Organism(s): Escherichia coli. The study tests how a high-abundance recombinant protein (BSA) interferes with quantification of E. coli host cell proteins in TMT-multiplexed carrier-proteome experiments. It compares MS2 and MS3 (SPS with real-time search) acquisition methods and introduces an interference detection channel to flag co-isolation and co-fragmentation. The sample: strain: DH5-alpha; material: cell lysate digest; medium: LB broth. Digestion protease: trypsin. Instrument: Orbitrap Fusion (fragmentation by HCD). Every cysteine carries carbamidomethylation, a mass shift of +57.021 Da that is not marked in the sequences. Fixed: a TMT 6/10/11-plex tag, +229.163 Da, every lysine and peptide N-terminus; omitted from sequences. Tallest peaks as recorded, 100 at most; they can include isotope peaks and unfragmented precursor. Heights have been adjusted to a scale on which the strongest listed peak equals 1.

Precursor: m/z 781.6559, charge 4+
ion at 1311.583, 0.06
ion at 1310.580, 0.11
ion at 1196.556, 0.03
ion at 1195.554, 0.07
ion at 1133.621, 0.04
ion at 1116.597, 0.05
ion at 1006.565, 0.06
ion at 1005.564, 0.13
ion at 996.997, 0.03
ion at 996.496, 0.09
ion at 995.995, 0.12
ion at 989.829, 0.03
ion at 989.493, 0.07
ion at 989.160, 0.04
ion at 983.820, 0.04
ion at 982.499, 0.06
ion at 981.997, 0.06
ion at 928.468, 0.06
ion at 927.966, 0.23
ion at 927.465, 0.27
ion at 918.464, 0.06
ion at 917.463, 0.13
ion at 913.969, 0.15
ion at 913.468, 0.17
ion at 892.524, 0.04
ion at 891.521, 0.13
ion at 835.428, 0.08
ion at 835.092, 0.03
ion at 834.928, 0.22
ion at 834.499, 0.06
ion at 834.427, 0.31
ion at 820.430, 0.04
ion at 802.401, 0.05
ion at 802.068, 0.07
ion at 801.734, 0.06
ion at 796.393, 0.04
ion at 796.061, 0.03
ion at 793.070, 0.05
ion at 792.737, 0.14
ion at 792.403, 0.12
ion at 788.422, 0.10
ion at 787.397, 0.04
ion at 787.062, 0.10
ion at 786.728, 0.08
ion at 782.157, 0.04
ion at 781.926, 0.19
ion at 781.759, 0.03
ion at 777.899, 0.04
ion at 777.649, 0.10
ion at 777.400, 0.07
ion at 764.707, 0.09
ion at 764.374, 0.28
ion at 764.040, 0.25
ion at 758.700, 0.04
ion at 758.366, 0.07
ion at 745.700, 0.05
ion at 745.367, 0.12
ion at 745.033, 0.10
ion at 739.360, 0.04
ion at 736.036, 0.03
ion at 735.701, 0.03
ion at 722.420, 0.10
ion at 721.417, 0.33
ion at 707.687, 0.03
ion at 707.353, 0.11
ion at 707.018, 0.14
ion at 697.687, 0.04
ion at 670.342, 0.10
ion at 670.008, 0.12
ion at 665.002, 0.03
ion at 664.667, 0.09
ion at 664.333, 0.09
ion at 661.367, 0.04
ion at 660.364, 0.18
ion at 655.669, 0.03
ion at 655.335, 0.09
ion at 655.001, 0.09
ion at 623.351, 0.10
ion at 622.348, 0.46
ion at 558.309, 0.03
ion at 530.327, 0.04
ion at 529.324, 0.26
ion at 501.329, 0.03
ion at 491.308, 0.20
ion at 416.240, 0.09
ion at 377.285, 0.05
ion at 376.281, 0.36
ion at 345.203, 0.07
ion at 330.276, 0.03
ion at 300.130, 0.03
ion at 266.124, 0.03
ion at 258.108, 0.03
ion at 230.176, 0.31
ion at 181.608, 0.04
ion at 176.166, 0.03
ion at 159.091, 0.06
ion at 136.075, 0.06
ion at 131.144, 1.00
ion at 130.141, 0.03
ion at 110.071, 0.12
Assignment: DALMQEYDDKWHQNGLVMDK, probability 99%
Calculated monoisotopic mass: 3122.5774 Da | Backbone bonds with an ion: 18 of 19 | Source protein: Aminopeptidase N (pepN, P04825)
Annotated peaks:
110.071,imm(H)
130.141,tag reporter
131.144,tag reporter
136.075,imm(Y)
159.091,imm(W)
258.108,internal QE
266.124,internal HQ
300.130,internal QNG
345.203,b1
376.281,y1
377.285,y1 isotope
416.240,b2
491.308,y2
501.329,a3
529.324,b3
530.327,b3 isotope
558.309,y8-H2O++
622.348,y3
623.351,y3 isotope
660.364,b4
661.367,b4 isotope
664.333,b12+++
664.667,b12+++ isotope
665.002,b12+++ 2nd isotope
707.018,b13+++
707.353,b13+++ isotope
707.687,b13+++ 2nd isotope
721.417,y4
722.420,y4 isotope
745.033,b14+++
745.367,b14+++ isotope
745.700,b14+++ 2nd isotope
764.040,b15+++
764.374,b15+++ isotope
764.707,b15+++ 2nd isotope
777.400,prec-NH3++++
777.649,prec-NH3++++ isotope
777.899,prec-NH3++++ 2nd isotope
788.422,b5
801.734,b16+++
802.068,b16+++ isotope
802.401,b16+++ 2nd isotope
834.427,b10++
834.499,y5
834.928,b10++ isotope
835.428,b10++ 2nd isotope
891.521,y6
892.524,y6 isotope
917.463,b6
918.464,b6 isotope
927.465,b11++
927.966,b11++ isotope
928.468,b11++ 2nd isotope
995.995,b12++
996.496,b12++ isotope
996.997,b12++ 2nd isotope
1005.564,y7
1006.565,y7 isotope
1116.597,y8-NH3
1133.621,y8
1195.554,b8
1196.556,b8 isotope
1310.580,b9
1311.583,b9 isotope